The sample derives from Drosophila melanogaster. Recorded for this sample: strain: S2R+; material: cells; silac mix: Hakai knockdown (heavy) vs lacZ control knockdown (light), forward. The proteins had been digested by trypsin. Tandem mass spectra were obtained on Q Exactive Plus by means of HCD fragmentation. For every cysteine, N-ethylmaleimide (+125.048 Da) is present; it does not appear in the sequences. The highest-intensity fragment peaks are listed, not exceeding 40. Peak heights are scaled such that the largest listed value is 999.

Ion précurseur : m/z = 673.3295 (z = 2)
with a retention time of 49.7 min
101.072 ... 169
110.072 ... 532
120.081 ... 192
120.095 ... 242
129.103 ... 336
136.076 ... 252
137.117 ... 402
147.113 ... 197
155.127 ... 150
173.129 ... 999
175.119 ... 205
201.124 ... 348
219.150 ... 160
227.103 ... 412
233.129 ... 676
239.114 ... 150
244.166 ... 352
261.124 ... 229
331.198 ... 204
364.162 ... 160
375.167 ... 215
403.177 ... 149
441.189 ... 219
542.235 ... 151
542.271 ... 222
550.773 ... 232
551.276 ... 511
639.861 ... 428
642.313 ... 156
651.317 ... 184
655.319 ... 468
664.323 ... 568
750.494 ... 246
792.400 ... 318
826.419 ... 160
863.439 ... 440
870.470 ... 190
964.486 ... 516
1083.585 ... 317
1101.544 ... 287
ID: [Acetyl]-TTHTAGFLANDR
Confidence: 0.25
Neutral mass: 1344.644 Da
Fragment annotation: precursor-18^2 = 664.323, imm(H) = 110.072, y9 = 964.486, y10^2 = 551.276, y8 = 863.439, b2-18 = 227.103, y7 = 792.400, y10 = 1101.544, y10-18^2 = 542.271, y1 = 175.119, imm(F) = 120.081, b3-18 = 364.162